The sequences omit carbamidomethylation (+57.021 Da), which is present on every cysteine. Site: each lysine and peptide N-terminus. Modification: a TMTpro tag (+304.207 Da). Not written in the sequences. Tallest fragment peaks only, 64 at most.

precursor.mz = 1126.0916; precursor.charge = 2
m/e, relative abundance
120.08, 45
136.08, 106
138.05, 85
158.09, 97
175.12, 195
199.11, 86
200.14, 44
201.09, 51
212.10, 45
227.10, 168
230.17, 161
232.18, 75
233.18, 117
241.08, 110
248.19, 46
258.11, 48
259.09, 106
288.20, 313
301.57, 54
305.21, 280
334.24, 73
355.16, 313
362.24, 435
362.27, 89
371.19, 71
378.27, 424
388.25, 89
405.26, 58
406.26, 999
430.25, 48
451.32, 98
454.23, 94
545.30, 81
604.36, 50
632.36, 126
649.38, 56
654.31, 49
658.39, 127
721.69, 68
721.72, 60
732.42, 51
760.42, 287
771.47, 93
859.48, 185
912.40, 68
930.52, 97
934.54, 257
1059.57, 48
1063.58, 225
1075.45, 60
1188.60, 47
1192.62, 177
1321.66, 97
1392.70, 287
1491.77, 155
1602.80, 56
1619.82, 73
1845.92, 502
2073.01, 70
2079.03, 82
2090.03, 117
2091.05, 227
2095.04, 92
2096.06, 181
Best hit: TPEQVAEEEYLLQELR
Conf.: 0.99
Modifications: only the fixed ones
Theoretical neutral mass: 2250.1704 Da
Mass error: -0.8 ppm
Share of listed intensity explained: 71%
Protein match: DNA methyltransferase 1-associated protein 1 (Dmap1, F7FQE3)
Position in protein: 237-252
Order taken from the database: P2-E3, Q13-E14
Ion assignments: Imm-Y 136.08; y1-NH3 158.09; y1 175.12; internal PE-CO 199.11; internal AE 201.09; internal PE 227.10; internal EE-H2O 241.08; internal EQ 258.11; internal EE 259.09; y2 288.20; cleaved tag 305.21; internal PEQ 355.16; internal LQE 371.19; a1 378.27; b1 406.26; internal PEQV 454.23; y4 545.30; a3 604.36; b3 632.36; internal PEQVAE 654.31; y5 658.39; a4 732.42; b4 760.42; y6 771.47; b5 859.48; b6 930.52; y7 934.54; b7 1059.57; y8 1063.58; b8 1188.60; y9 1192.62; y10 1321.66; y11 1392.70; y12 1491.77; y13-NH3 1602.80; y13 1619.82; y15 1845.92

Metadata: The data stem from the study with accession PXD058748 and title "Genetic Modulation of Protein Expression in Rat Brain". Material from Rattus norvegicus was analysed. Protein cleavage by trypsin. These are HCD spectra acquired on Orbitrap Fusion.